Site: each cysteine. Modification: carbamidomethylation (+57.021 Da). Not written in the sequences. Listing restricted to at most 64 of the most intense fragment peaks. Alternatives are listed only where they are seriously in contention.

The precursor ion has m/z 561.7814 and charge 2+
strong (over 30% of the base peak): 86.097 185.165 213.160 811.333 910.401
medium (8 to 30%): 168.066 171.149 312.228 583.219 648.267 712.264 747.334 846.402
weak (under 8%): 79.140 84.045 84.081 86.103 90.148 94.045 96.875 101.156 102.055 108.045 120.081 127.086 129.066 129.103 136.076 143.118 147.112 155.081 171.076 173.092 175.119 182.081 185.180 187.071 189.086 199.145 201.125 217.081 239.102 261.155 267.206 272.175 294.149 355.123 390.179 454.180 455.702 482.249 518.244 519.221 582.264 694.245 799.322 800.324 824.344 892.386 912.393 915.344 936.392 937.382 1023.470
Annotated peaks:
147.112  y1 +K
294.149  y2 +M[Oxidation]
454.180  y3 +C
583.219  y4 +E
712.264  y5 +E
811.333  y6 +V
910.401  y7 +V
455.702  y7++
213.160  b2 +VI
312.228  b3 +V
129.103  y1-H2O
390.179  y3-CH4SO
519.221  y4-CH4SO
648.267  y5-CH4SO
694.245  y5-H2O
747.334  y6-CH4SO
846.402  y7-CH4SO
892.386  y7-H2O
185.165  a2
171.149  int. VV-CO
199.145  int. VV
84.045  immonium E-H2O
84.081  immonium K-NH3
86.097  immonium L/I
102.055  immonium E
Sequences that fit:
- VIVVEECM[Oxidation]K	very high
Mods: oxidation on M8; Share of listed intensity explained: 79%; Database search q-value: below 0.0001; Measured neutral mass: 1121.548 Da

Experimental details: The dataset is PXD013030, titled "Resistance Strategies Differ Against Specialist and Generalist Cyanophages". The study examines how naturally resistant marine Synechococcus cyanobacteria resist infection by specialist and generalist cyanophages, and whether resistance acts outside the cell (blocking entry) or inside it (arrest during infection). Proteomics was run on cyanobacterial cultures infected with cyanophages, plus an uninfected culture. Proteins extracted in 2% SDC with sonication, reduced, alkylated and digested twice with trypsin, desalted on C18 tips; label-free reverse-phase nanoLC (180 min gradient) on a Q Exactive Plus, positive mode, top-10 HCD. enzyme=trypsin. Fragmentation used: HCD.